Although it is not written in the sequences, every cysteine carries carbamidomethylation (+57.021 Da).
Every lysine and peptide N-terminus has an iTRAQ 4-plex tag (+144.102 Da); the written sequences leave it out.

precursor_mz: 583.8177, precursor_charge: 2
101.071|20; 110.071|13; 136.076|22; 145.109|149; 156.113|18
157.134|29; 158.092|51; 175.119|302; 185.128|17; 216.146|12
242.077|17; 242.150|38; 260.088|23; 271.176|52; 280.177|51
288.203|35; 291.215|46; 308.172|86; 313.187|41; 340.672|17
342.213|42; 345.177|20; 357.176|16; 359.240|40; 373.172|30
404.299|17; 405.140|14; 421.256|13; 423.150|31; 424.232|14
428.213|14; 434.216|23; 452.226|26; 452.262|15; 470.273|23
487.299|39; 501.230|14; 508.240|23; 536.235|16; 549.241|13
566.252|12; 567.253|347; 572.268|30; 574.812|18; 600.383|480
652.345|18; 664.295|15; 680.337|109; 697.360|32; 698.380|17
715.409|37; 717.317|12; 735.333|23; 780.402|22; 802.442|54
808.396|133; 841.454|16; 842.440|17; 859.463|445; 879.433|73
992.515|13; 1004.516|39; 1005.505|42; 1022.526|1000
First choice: YGSDLQAIR [firm, 99%]
Modifications: only the fixed ones
Elemental formula: C48[13C]3H83N14[15N]O16
Theoretical neutral mass: 1165.6213 Da
Bond coverage: 8 of 8
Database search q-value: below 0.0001
Protein: Dynein axonemal heavy chain 17 (Dnah17, Q69Z23)
Neutral mass: 1165.621 Da
Annotated peaks: imm. Q (101.071), imm. Y (136.076), intact tag (145.109), int. AI-CO (157.134), y1-NH3 (158.092), y1 (175.119), int. AI (185.128), int. GSD-H2O (242.077), int. LQ (242.150), int. GSD (260.088), y2-NH3 (271.176), a1 (280.177), y2 (288.203), b1 (308.172), int. LQA (313.187), y3-NH3 (342.213), int. DLQ (357.176), y3 (359.240), int. GSDL (373.172), a3 (424.232), int. DLQA (428.213), b3-H2O (434.216), b3 (452.226), y4-NH3 (470.273), y4 (487.299), b4-H2O (549.241), b4 (567.253), p-H2O^2+ (574.812), y5 (600.383), a5 (652.345), b5 (680.337), y6-NH3 (698.380), y6 (715.409), a6 (780.402), y7 (802.442), b6 (808.396), y8-H2O (841.454), y8-NH3 (842.440), y8 (859.463), b7 (879.433), b8 (992.515)

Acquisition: Sample source (organism): Mus musculus. The sample: material: sperm; itraq mix: Cmtm4 knockout and wild type. Digestion: trypsin. Spectra from Q Exactive.